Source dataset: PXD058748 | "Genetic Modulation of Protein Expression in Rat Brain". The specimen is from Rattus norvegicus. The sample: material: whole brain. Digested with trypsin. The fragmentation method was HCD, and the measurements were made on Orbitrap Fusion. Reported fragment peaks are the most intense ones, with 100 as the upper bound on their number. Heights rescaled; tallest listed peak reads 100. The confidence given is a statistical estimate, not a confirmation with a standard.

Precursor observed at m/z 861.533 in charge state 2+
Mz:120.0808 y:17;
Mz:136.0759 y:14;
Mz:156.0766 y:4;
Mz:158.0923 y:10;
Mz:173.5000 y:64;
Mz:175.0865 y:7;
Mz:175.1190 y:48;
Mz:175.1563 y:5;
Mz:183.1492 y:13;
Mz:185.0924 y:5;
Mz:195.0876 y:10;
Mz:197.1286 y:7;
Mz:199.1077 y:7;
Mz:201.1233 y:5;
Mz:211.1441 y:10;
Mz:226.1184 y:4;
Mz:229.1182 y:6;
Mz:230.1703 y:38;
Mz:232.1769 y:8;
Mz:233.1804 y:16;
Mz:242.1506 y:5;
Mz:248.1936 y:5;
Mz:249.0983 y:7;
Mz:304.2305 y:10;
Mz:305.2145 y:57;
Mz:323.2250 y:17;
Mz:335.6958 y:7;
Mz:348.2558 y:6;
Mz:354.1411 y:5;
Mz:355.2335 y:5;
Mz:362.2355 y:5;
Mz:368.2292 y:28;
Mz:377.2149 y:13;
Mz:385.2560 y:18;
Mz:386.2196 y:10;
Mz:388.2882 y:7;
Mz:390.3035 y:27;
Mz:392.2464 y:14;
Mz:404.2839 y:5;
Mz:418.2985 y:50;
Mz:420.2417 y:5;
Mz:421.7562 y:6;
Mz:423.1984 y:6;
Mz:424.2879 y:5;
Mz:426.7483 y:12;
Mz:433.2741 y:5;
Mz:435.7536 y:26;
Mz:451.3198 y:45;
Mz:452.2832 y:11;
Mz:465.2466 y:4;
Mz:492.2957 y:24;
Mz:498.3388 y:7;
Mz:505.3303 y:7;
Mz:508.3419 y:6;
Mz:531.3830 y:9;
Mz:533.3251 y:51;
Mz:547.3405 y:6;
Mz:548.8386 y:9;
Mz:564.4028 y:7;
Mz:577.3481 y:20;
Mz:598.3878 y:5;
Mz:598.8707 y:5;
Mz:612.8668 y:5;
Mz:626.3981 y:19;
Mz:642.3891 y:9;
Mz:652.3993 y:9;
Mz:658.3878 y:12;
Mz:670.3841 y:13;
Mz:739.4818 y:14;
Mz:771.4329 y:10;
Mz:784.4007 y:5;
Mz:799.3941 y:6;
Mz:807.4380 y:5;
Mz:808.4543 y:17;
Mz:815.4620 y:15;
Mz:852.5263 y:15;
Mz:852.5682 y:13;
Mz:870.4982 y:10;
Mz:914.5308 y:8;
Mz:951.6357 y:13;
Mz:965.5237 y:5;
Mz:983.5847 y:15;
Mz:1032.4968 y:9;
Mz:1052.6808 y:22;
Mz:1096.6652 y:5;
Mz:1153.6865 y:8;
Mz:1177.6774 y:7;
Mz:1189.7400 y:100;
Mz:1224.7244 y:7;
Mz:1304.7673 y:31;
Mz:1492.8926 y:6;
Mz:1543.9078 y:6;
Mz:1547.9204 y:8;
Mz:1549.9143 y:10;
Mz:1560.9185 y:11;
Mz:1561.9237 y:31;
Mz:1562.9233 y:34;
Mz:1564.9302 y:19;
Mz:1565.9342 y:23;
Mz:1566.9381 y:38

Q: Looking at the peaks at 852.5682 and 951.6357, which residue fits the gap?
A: The two peaks differ by 99.0675; this matches valine (V), residue mass 99.0684.

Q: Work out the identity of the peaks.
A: 175.1190 = y1 +R, 385.2560 = y3 +PL, 498.3388 = y4 +L, 626.3981 = y6 +GA, 739.4818 = y7 +L, 852.5682 = y8 +L, 951.6357 = y9 +V, 1052.6808 = y10 +T, 1189.7400 = y11 +H, 1304.7673 = y12 +D, 418.2985 = b1 +(tmtpro)-I, 533.3251 = b2 +D, 670.3841 = b3 +H, 771.4329 = b4 +T, 870.4982 = b5 +V, 983.5847 = b6 +L, 492.2957 = b6^2, 1096.6652 = b7 +L, 548.8386 = b7^2, 1153.6865 = b8 +G, 577.3481 = b8^2, 1224.7244 = b9 +A, 612.8668 = b9^2, 158.0923 = y1-17, 368.2292 = y3-17, 390.3035 = a1, 505.3303 = a2, 642.3891 = a3, 852.5263 = prec-18^2, 183.1492 = LP-28 internal, 201.1233 = TV internal, 211.1441 = LP internal, 242.1506 = LGA internal, 354.1411 = DHT internal, 355.2335 = LLGA internal, 305.2145 = cleaved tag

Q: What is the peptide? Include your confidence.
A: (tmtpro)-IDHTVLLGALPLR
How sure: 99%
Other candidates: -

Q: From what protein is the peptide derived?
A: Phosphatidylglycerophosphatase and protein-tyrosine phosphatase 1 (Ptpmt1, P0C089), residues 41 to 53.

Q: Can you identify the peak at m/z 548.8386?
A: m/z 548.8386, ion b7^2, the first 7 residues (IDHTVLL), charge 2+.

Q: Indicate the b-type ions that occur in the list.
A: b1, b2, b3, b4, b5, b6, b7, b8 and b9.

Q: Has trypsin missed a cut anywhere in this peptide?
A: It has none.